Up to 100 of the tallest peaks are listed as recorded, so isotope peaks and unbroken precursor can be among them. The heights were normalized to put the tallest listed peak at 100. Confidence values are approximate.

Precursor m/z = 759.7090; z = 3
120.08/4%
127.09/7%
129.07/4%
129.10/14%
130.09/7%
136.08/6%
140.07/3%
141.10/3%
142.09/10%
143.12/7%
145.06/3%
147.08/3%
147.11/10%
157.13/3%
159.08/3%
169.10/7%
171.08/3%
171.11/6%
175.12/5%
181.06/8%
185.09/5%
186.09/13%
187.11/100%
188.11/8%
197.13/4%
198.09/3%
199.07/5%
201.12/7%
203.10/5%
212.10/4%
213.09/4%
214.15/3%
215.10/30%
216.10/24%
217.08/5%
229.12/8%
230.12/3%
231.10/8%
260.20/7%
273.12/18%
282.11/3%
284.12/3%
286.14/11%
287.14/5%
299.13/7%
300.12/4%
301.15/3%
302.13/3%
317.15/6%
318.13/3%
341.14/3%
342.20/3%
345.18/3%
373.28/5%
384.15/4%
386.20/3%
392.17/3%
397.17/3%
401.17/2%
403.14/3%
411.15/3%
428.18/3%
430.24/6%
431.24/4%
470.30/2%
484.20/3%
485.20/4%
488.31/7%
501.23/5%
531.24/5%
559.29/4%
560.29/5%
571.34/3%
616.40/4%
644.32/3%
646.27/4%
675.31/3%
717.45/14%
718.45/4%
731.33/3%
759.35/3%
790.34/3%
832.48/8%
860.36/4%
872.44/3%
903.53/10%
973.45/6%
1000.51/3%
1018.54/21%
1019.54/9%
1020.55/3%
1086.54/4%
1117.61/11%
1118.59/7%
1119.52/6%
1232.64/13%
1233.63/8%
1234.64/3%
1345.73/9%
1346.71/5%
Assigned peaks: y1 +K 147.11, y2 +L 260.20, y3 +L 373.28, y4 +D 488.31, y5 +K 616.40, y6 +T 717.45, y7 +D 832.48, y9 +DA 1018.54, y10 +V 1117.61, y11 +D 1232.64, y12 +L 1345.73, b2 +DV 215.10, b3 +S 302.13, b5 +QT 531.24, y1-H2O 129.10, y1-NH3 130.09, y4-H2O 470.30, b3-H2O 284.12, a2 187.11, internal SG 145.06, internal GQ 186.09, internal SQ-H2O 198.09, internal ES-H2O 199.07, internal LD-CO 201.12, internal TE-CO 203.10, internal QT-H2O 212.10, internal TE-H2O 213.09, internal SQ 216.10, internal ES 217.08, internal LD 229.12, internal QT 230.12, internal TE 231.10, internal SGQ 273.12, internal VDA 286.14, internal SQT-H2O 299.13, internal TES-H2O 300.12, internal SQT 317.15, internal TES 318.13, internal DLL 342.20, internal DTK 345.18, internal SGQL 386.20, internal DVDA 401.17, internal DADT 403.14, a2 isotope 188.11, y6 isotope 718.45, y9 isotope 1019.54, y9 2nd isotope 1020.55, y11 isotope 1233.63, y11 2nd isotope 1234.64
Match: DVSQTESGQLDVDADTKDLLK
Estimated confidence: very strong, 99%
Mods: none
Elemental formula: C94H157N25O40
Theoretical neutral mass: 2276.1020 Da
Explained intensity: 67%
Bond coverage: 14 of 20
Precursor neutral mass: 2276.105 Da

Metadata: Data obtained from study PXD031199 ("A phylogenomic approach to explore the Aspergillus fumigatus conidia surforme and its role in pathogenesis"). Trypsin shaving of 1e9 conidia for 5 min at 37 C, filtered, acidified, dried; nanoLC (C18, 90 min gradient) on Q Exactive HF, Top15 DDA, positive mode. The sample: material: conidial surface peptides (trypsin shaving); medium: potato dextrose agar. The proteins had been digested by trypsin. Acquisition was done on Q Exactive HF.